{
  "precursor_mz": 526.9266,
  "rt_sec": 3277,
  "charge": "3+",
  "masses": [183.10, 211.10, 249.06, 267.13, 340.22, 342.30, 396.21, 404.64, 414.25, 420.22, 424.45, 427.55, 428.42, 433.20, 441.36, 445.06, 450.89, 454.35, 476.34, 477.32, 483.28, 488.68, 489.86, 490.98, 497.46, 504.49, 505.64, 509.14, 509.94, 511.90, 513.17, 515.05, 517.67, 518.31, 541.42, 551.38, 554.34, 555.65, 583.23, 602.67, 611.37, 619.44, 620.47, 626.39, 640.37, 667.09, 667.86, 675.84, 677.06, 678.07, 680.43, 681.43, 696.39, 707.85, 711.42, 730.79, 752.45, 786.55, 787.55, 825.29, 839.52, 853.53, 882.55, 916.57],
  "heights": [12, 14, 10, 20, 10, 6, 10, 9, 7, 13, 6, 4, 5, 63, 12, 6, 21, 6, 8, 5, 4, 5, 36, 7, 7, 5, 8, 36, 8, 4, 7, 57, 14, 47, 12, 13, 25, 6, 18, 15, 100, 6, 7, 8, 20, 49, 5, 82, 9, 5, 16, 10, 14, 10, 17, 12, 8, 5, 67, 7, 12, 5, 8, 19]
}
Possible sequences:
#1 EVENELGKEEQFK, probability 0.99
Modifications: none
Calculated monoisotopic mass: 1577.7573 Da
Share of listed intensity explained: 44%
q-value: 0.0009
Peak assignments: 211.10: b2-H2O+; 340.22: b3-H2O+; 404.64: y6++; 433.20: y7++; 441.36: b8-H2O++; 489.86: y8++; 515.05: b9++; 551.38: y4+; 554.34: y9++; 583.23: b5-H2O+; 611.37: y10++; 675.84: y11++; 680.43: y5+; 696.39: b6-H2O+; 707.85: b12-H2O++

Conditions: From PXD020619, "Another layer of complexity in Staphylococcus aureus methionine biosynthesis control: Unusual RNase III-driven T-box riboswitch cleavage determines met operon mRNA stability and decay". Material from Staphylococcus aureus subsp. aureus str. Newman was analysed. Digest: trypsin. Ions fragmented via CID. Fragment masses are of low resolution, good to about 0.5 m/z.